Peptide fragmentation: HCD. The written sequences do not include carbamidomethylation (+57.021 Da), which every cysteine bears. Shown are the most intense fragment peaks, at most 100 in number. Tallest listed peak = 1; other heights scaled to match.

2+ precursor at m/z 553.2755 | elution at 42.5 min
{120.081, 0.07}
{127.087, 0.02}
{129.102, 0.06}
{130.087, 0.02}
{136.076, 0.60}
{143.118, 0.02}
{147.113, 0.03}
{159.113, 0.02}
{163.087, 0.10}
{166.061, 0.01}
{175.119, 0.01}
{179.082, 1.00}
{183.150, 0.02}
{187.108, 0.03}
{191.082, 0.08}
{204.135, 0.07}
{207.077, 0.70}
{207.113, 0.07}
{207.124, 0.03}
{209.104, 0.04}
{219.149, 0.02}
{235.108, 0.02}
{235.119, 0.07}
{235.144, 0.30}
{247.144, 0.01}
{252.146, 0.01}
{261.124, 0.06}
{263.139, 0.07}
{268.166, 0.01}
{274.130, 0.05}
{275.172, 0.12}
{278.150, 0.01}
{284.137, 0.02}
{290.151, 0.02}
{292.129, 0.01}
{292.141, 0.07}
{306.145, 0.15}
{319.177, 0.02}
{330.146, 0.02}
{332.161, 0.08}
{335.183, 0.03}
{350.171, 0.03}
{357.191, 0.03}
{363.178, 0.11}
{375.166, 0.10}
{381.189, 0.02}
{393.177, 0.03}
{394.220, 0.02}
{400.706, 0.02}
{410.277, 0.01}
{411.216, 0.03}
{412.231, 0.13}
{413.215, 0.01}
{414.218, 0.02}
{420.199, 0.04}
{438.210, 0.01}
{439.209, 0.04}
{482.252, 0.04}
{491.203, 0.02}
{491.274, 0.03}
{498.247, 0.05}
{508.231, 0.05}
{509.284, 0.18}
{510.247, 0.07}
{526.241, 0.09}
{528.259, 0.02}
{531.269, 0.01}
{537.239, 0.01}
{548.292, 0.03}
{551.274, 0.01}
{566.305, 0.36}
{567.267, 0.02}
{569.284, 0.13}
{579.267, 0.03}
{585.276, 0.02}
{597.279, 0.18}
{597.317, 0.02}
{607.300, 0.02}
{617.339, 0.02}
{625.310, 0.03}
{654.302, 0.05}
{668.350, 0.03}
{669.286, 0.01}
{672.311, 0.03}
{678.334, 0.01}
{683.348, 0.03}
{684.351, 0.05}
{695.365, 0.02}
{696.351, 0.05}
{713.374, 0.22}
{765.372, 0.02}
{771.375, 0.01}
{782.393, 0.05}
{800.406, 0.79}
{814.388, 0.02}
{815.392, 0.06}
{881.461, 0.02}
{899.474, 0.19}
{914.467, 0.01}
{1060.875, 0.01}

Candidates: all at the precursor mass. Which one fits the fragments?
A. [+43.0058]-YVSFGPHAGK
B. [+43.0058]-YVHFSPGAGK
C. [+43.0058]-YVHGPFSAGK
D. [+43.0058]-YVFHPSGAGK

A
Looking at matched b and y ions, we get 14 for A, 8 for B, 9 for C and 8 for D.

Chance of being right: 99%
Peak annotations: y1 +K (147.113), y2 +G (204.135), y3 +A (275.172), y4 +H (412.231), y5 +P (509.284), y6 +G (566.305), y7 +F (713.374), y7++ (357.191), y8 +S (800.406), y8++ (400.706), y9 +V (899.474), b1 +[+43.0058]-Y (207.077), b2 +V (306.145), b3 +S (393.177), y1-H2O (129.102), y1-NH3 (130.087), y2-NH3 (187.108), y4-H2O (394.220), y7-NH3 (696.351), y8-H2O (782.393), y9-H2O (881.461), b3-H2O (375.166), a1 (179.082), a2 (278.150), internal SF-CO (207.113), internal PH-CO (207.124), internal HA (209.104), internal SF (235.108), internal PH (235.119), internal SFG (292.129), internal GPH (292.141), internal GPHA (363.178), internal FGPH (439.209), immonium F (120.081), immonium Y (136.076)